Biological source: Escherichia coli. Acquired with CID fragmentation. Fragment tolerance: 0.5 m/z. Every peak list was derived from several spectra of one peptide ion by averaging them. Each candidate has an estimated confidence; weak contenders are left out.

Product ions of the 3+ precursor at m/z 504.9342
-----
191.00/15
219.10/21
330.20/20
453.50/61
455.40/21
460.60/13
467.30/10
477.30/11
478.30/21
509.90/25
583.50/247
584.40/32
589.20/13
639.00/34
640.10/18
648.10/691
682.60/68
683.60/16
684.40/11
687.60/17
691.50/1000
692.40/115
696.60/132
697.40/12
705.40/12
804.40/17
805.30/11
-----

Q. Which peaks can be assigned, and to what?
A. 478.30 -> y4; 705.40 -> y6; 453.50 -> y8^2+; 583.50 -> y10^2+; 648.10 -> y11^2+; 691.50 -> y12^2+; 219.10 -> b2; 639.00 -> y11-H2O^2+; 682.60 -> y12-H2O^2+

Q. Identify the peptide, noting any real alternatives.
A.
  MSEFITVARPYAK (very strong)

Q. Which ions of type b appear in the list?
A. b2.